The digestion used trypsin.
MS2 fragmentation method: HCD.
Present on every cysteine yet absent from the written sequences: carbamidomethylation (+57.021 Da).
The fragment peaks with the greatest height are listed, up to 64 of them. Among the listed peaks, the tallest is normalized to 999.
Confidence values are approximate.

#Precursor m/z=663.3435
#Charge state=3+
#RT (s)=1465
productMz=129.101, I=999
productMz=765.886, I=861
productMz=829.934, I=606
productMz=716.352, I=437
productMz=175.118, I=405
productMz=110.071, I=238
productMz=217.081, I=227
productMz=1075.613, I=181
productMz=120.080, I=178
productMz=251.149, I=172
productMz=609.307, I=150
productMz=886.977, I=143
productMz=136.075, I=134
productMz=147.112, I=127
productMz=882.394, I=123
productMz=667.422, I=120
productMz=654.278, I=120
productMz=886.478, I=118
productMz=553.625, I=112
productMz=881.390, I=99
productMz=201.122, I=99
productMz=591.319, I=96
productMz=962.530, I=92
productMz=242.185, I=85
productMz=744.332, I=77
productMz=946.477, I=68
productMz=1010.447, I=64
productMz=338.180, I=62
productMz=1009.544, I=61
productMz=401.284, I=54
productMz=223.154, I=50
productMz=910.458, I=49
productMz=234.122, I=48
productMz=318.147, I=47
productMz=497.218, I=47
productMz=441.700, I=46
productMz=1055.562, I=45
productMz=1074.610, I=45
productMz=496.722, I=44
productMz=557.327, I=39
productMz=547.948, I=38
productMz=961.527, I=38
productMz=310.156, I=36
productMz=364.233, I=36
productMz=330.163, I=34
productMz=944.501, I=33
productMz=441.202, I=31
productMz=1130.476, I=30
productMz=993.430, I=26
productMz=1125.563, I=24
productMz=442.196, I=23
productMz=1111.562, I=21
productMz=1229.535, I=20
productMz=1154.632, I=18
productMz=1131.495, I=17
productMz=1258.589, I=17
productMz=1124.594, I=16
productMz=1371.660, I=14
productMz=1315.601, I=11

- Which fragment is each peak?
  175.118 → y1+ +R
401.284 → y3+ +II
946.477 → y8+
609.307 → y10++ +RD
716.352 → y12++ +VD
765.886 → y13++ +V
829.934 → y14++ +K
553.625 → y14+++
886.478 → y15++ +I
591.319 → y15+++
217.081 → b2+ +TD
330.163 → b3+ +I
557.327 → b5+ +KV
1315.601 → y11-NH3+
1111.562 → b10-H2O+
242.185 → IK internal
886.977 → y15++ isotope

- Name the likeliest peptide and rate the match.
  TDIKVVDRDSEEAEIIR
Probability: 0.99